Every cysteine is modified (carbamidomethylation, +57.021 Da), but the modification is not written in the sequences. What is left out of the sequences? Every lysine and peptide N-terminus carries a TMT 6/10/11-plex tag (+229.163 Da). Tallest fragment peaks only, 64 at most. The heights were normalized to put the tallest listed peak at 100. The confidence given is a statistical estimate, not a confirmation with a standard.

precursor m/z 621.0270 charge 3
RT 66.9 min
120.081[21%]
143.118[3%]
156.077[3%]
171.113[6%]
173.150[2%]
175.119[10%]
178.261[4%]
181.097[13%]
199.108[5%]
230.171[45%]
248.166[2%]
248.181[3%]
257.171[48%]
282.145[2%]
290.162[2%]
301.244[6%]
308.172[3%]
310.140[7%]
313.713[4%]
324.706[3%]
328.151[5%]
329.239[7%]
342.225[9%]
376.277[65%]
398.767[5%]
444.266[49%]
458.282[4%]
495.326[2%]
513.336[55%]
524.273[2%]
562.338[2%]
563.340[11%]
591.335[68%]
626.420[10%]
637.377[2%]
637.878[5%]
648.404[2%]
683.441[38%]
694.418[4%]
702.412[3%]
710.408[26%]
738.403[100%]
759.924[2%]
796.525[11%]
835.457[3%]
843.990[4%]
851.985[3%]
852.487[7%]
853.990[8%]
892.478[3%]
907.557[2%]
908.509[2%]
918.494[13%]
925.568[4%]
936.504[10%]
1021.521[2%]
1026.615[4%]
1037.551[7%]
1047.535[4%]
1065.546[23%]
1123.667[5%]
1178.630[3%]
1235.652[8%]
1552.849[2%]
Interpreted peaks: 376.277 [y1]; 513.336 [y2]; 257.171 [y2++]; 626.420 [y3]; 313.713 [y3++]; 683.441 [y4]; 342.225 [y4++]; 796.525 [y5]; 398.767 [y5++]; 925.568 [y6]; 1026.615 [y7]; 1123.667 [y8]; 562.338 [y8++]; 329.239 [b1]; 444.266 [b2]; 591.335 [b3]; 738.403 [b4]; 835.457 [b5]; 936.504 [b6]; 1065.546 [b7]; 1178.630 [b8]; 1235.652 [b9]; 495.326 [y2-H2O]; 907.557 [y6-H2O]; 918.494 [b6-H2O]; 1047.535 [b7-H2O]; 301.244 [a1]; 563.340 [a3]; 710.408 [a4]; 908.509 [a6]; 1037.551 [a7]; 143.118 [int(IG-CO)]; 171.113 [int(IG)]; 181.097 [int(PT-H2O)]; 199.108 [int(PT)]; 308.172 [int(GLH)]; 310.140 [int(PTE-H2O)]; 328.151 [int(PTE)]; 120.081 [immonium F]; 230.171 [tag ion]
First choice: VDFFPTEIGLHK
Reliability: secure, 99%
Mods: only the fixed ones
Calculated monoisotopic mass: 1860.0551 Da
Precursor mass error: +2.2 ppm
Intensity explained: 89%
Bond coverage: 11 of 11
Taxon: Cricetulus griseus
Residues whose order the peaks leave open: none

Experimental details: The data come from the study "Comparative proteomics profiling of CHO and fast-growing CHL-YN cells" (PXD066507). The sample was prepared from Cricetulus griseus. Sample details: tmt channels: CHO-K1-IgG cells, CHL-YN-IgG cells, lung tissue (triplicates); fraction: 12. Proteins were subjected to digestion with trypsin. MS2 spectra: HCD, acquired on Orbitrap Fusion Lumos.